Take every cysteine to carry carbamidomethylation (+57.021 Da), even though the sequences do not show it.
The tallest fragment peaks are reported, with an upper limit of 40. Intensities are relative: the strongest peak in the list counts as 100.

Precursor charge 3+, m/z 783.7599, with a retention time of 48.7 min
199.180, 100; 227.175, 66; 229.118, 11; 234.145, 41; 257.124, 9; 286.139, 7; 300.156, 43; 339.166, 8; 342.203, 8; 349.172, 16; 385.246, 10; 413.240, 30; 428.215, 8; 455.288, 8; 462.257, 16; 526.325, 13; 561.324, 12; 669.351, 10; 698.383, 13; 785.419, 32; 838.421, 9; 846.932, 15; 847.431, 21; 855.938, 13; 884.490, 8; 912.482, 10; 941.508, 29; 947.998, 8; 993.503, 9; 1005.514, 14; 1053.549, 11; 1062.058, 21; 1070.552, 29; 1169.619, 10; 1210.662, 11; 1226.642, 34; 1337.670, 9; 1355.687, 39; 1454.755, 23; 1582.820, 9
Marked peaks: 234.145 y2 +SK, 349.172 y3 +D, 462.257 y4 +I, 561.324 y5 +V, 698.383 y6 +H, 785.419 y7 +S, 884.490 y8 +V, 941.508 y9 +G, 1070.552 y10 +E, 1169.619 y11 +V, 1226.642 y12 +G, 1355.687 y13 +E, 1454.755 y14 +V, 1582.820 y15 +Q, 855.938 y16 2+ +Q, 912.482 y17 2+ +L, 947.998 y18 2+ +A, 1005.514 y19 2+ +D, 1062.058 y20 2+ +L, 227.175 b2 +LL, 455.288 b4 +LD, 526.325 b5 +A, 1337.670 y13-H2O, 846.932 y16-H2O 2+, 847.431 y16-NH3 2+, 1053.549 y20-NH3 2+, 199.180 a2, 229.118 internal LD, 257.124 internal QQ, 286.139 internal VEG, 300.156 internal LDA, 342.203 internal LLD, 413.240 internal LLDA, 428.215 internal DALQ
Proposed sequence: LLLDALQQVEGVEGVSHVIDSK
ID confidence: secure
Next best: none found
Modified residues: none | Chemical formula: C103H173N27O35 | Precursor error: -0.4 ppm | Organism: Chaetomium thermophilum

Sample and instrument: Material from Thermochaetoides thermophila was analysed. Recorded for this sample: material: purified mitochondrial complex I. Enzymatic digestion was performed using trypsin. Fragmentation was carried out by HCD, with Orbitrap Fusion Lumos as the instrument.